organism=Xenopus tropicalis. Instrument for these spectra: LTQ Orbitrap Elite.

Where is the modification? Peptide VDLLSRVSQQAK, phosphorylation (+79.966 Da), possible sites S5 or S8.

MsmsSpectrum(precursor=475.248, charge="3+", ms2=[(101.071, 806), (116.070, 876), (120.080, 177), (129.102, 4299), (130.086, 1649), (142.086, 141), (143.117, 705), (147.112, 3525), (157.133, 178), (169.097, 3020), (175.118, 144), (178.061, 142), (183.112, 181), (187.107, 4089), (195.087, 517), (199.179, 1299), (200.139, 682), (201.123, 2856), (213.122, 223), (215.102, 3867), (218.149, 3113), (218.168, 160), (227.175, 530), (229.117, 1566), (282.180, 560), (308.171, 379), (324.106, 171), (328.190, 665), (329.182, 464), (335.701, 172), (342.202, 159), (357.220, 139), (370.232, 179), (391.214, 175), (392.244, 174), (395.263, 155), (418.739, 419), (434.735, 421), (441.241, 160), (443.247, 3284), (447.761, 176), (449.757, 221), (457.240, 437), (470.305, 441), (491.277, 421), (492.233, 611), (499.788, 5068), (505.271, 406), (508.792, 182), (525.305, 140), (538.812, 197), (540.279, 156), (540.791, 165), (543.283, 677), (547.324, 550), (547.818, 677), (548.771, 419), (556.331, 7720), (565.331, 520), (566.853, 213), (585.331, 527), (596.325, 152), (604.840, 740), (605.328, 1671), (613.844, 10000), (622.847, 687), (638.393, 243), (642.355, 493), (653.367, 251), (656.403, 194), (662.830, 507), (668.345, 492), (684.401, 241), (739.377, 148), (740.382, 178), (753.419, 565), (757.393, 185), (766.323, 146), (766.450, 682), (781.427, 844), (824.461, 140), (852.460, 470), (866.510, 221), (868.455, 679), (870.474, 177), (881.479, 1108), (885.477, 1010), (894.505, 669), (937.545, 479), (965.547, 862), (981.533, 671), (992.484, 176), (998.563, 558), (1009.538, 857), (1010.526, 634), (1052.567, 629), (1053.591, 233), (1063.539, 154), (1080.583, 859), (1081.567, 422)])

On the basis of b7^2+ at 392.244 and b6 at 684.401, the site that fits is S8, not S5. The modification resides on S8; written in full, VDLLSRVS[Phospho]QQAK.

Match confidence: almost certain
Peaks accounted for:
- imm(Q), 101.071
- y1-H2O, 129.102
- y1-NH3, 130.086
- y1, 147.112
- a2, 187.107
- LL-CO internal, 199.179
- y2-H2O, 200.139
- y2-NH3, 201.123
- b2, 215.102
- y2, 218.149
- LL internal, 227.175
- y4-NH3^2+, 229.117
- b3, 328.190
- y3-NH3, 329.182
- DLL internal, 342.202
- LSR internal, 357.220
- b7^2+, 392.244
- y8-H3PO4^2+, 443.247
- y4-NH3, 457.240
- LLSR internal, 470.305
- y8^2+, 492.233
- y9-H3PO4^2+, 499.788
- y5-H3PO4, 543.283
- y9^2+, 548.771
- y10-H3PO4^2+, 556.331
- y10-H2O^2+, 596.325
- y10^2+, 605.328
- y11-H3PO4^2+, 613.844
- y6-H3PO4, 642.355
- a6, 656.403
- y11^2+, 662.830
- b6, 684.401
- b7-NH3, 766.450
- y8-H3PO4, 885.477
- y9-H3PO4, 998.563